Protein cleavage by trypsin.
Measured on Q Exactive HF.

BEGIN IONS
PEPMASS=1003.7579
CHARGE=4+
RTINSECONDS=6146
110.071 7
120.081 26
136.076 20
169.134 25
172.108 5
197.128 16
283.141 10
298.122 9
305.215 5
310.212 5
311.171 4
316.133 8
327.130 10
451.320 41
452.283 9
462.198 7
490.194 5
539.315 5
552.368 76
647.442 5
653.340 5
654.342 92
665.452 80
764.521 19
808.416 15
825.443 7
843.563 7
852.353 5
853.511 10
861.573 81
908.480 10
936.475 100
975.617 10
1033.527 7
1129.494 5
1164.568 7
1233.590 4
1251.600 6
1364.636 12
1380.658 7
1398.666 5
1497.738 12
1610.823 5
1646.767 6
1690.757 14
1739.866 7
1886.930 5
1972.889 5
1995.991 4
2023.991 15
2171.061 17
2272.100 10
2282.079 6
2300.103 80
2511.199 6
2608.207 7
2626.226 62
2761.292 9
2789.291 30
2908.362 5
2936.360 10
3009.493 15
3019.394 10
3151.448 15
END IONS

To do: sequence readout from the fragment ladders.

With a charge of 4+, the precursor at m/z 1003.7579 amounts to 4011.002 Da as a neutral molecule.

The y ions, taken from the C-terminus, build up from water plus a proton (19.018):
y1 451.320: +432.302 = K(+304.21)
y2 552.368: +101.048 = T
y3 665.452: +113.084 = L/I
y4 764.521: +99.069 = V
y5 861.573: +97.052 = P
y6 975.617: +114.044 = N
Intact peptide (MH+) less the final y ion: 3036.39 = an unresolved gap

b series (read from the N-terminus; start 1.007, a proton):
b1 452.283: +451.276 = F with the terminal +304.21
b2 539.315: +87.032 = S
b3 654.342: +115.027 = D
b5 808.416: +154.074 = a gap (could be G + P, in either order)
b6 936.475: +128.059 = Q
b7 1033.527: +97.052 = P
b8 1164.568: +131.041 = M
b9 1251.600: +87.032 = S
b10 1398.666: +147.066 = F
b11 1497.738: +99.072 = V
b12 1610.823: +113.085 = L/I
b13 1739.866: +129.043 = E
b14 1886.930: +147.064 = F
b15 2023.991: +137.061 = H
b16 2171.061: +147.070 = F
b17 2300.103: +129.042 = E
b19 2511.199: +211.096 = a gap (could be N + P, in either order)
b20 2626.226: +115.027 = D
b21 2789.291: +163.065 = Y
b22 2936.360: +147.069 = F
b24 3151.448: +215.088 = a gap (could be N + T, or Q + S, in either order)

Given the precursor mass, the b ion at 2936.360 and the y ion at 975.617 break bonds that are 101.04 apart: T

Combined: [TMTpro]-FSD{154.074}QPMSFVLEFHFE{211.096}DYFTNPVLTK[TMTpro]. These steps give only the mass of each gap. Each L may be isoleucine.

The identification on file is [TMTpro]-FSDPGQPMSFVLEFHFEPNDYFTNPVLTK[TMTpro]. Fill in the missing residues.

154.074: PG, 154.074 by calculation
211.096: PN, 211.096 by calculation
Calculated mass 4011.005 Da; observed 4011.002 Da.

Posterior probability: 0.99
Labelled peaks: 451.320 is y1 | 552.368 is y2 | 665.452 is y3 | 764.521 is y4 | 861.573 is y5 | 975.617 is y6 | 452.283 is b1 | 539.315 is b2 | 654.342 is b3 | 808.416 is b5 | 936.475 is b6 | 1033.527 is b7 | 1164.568 is b8 | 1251.600 is b9 | 1398.666 is b10 | 1497.738 is b11 | 1610.823 is b12 | 1739.866 is b13 | 1886.930 is b14 | 2023.991 is b15 | 2171.061 is b16 | 2300.103 is b17 | 2511.199 is b19 | 2626.226 is b20 | 2789.291 is b21 | 2936.360 is b22 | 3151.448 is b24 | 647.442 is y3-H2O | 843.563 is y5-H2O | 1233.590 is b9-H2O | 1380.658 is b10-H2O | 2282.079 is b17-H2O | 2608.207 is b20-H2O | 3019.394 is b23-H2O | 908.480 is a6 | 1995.991 is a15 | 2272.100 is a17 | 2761.292 is a21 | 2908.362 is a22 | 169.134 is internal PV-CO | 197.128 is internal PV | 283.141 is internal PGQ | 298.122 is internal PMS-H2O | 310.212 is internal PVL | 311.171 is internal NPV | 316.133 is internal PMS | 327.130 is internal PND | 490.194 is internal PNDY | 110.071 is H immonium | 120.081 is F immonium | 136.076 is Y immonium | 305.215 is intact tag